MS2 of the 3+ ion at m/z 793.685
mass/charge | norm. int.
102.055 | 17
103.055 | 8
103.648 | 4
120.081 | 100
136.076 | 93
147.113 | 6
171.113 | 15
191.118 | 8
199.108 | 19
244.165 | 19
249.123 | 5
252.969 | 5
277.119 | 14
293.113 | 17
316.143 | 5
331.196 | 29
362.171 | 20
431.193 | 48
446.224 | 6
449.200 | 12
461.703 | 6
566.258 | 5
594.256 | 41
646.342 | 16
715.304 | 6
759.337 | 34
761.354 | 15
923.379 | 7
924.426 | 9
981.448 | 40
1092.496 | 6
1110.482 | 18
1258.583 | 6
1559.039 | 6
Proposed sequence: [Delta:H(2)C(2)]-TAYSYFYEAFEGYDSIDSPK
Probability: 0.90
Modified residues: an acetaldehyde adduct on the N-terminus
Calculated monoisotopic mass: 2378.0267 Da
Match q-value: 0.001
Neutral mass: 2378.033 Da
Stretches of unproven order: T1-A2, Y5-F6, Y7-F10, S15-I16
Marked peaks: 102.055 E immonium, 120.081 F immonium, 136.076 Y immonium, 147.113 y(1)+, 171.113 a(2)+, 199.108 b(2)+, 244.165 y(2)+, 249.123 int(FE-CO), 277.119 int(FE), 293.113 int(YE), 331.196 y(3)+, 362.171 b(3)+, 431.193 b(4)-H2O+, 446.224 y(4)+, 449.200 b(4)+, 594.256 b(5)-H2O+, 646.342 y(6)+, 759.337 b(6)+, 761.354 y(7)+, 924.426 y(8)+, 981.448 y(9)+, 1092.496 y(10)-H2O+, 1110.482 y(10)+

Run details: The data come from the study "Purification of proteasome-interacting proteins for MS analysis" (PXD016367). The sample originates from Homo sapiens. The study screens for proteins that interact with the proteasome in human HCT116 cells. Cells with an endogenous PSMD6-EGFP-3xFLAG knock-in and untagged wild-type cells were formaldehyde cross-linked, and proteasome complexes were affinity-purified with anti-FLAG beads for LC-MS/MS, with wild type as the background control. Sample details: strain: HCT116; material: cells; genotype: PSMD6-EGFP-3xFLAG knock-in (homozygous); treatment: formaldehyde cross-linking 0.2%; extract: anti-FLAG pull-down, FLAG peptide elution. The peptides result from digestion with trypsin. The instrument was Q Exactive, and the fragmentation method was HCD.